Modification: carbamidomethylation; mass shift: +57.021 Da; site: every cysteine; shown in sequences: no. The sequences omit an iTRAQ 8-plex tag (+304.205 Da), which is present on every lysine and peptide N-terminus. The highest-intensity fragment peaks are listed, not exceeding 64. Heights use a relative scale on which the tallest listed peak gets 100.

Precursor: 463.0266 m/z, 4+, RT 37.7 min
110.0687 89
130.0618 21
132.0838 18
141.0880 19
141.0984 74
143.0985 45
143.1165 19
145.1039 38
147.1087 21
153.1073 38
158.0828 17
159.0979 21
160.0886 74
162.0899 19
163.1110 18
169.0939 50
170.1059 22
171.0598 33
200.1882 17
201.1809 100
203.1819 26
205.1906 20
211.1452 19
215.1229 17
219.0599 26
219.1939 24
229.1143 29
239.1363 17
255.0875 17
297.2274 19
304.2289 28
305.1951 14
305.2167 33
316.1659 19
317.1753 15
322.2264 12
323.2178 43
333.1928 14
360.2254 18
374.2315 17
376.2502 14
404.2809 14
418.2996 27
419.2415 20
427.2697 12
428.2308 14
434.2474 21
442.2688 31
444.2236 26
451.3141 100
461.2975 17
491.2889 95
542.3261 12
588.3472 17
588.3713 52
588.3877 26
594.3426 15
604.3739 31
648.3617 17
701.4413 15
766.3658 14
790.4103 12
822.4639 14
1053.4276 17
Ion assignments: 110.07 -> Imm-H, 316.17 -> internal PAF, 444.22 -> internal PAFQ, 451.31 -> y1, 491.29 -> b1, 588.37 -> y2, 604.37 -> b2
Likeliest peptide: WITPAFQIHK
How sure: 0.90
Modified residues: only the fixed ones
Elemental formula: C75[13C]14H137N21[15N]2O19
Calculated mass: 1848.0871 Da
Matched intensity: 23%
Backbone bonds with an ion: 4 of 9
Protein match: Dual specificity protein phosphatase 12 (Dusp12, Q9D0T2)
Residues: 311-320
Species: Mus musculus
Order taken from the database: T3-I8

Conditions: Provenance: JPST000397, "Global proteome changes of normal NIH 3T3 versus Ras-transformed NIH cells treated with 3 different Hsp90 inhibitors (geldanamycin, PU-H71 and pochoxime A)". Sample origin: Mus musculus. Enzyme: trypsin. Instrument | TripleTOF 5600.